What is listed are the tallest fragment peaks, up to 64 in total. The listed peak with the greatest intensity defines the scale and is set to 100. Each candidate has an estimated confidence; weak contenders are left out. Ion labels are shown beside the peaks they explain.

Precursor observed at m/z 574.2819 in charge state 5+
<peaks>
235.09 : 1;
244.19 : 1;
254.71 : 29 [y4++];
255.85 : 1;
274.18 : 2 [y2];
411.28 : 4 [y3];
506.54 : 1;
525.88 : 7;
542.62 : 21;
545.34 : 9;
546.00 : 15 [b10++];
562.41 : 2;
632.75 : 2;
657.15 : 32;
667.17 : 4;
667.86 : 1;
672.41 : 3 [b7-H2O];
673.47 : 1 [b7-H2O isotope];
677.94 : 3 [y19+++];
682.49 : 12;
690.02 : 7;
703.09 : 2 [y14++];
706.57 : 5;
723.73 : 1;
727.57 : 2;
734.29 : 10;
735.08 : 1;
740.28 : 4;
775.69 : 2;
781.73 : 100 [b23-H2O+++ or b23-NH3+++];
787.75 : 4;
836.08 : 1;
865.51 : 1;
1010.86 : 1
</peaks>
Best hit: AATPAYDFRPFIIADADTGHGGDPHVR - 0.90
Molecular formula: C128H187N37O39 | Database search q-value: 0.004 | Species: Mycobacterium tuberculosis | Residues whose order the peaks leave open: A1-F8, R9-P10, F11-I13, A14-D23, V26-R27

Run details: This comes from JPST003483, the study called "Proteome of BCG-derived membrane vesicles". Source organism: Mycobacterium tuberculosis variant bovis BCG. Sample details: strain: BCG; material: membrane vesicles; extract: SDS-PAGE in-gel tryptic digest. Enzymatic digestion was performed using trypsin. Spectra were acquired on LTQ Orbitrap Velos Pro. Low-resolution MS/MS; allow 0.5 m/z on fragment masses.